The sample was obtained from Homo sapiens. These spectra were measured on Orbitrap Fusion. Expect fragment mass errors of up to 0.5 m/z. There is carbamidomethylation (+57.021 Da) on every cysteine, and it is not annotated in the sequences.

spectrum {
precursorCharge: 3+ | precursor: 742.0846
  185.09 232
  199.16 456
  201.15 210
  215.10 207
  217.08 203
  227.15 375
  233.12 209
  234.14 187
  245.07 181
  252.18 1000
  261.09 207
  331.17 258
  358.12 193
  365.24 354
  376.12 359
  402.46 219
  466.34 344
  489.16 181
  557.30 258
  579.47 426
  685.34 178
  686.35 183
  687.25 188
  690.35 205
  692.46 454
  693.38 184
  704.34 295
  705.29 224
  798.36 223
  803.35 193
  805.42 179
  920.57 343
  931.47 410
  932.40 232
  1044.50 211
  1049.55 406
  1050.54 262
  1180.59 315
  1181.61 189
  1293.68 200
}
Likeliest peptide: LLSQDFVQIMEDIILTLPK(+8.01) (prob. 99%)
Mods: a heavy SILAC label on K19 | Calculated monoisotopic mass: 2223.2316 Da | Mass error: +0.2 ppm | Explained intensity: 67% | Cleavages seen: 14 of 18 | Stretches of unproven order: S3-D5, P18-K19
Assignments:
mz,ion
252.18,y2
365.24,y3
466.34,y4
579.47,y5
692.46,y6
805.42,y7
920.57,y8
1049.55,y9
1180.59,y10
1293.68,y11
227.15,b2
557.30,b5
704.34,b6
803.35,b7
931.47,b8
1044.50,b9
686.35,b6-H2O
687.25,b6-NH3
199.16,a2
693.38,y6 isotope
932.40,b8 isotope
1050.54,y9 isotope
1181.61,y10 isotope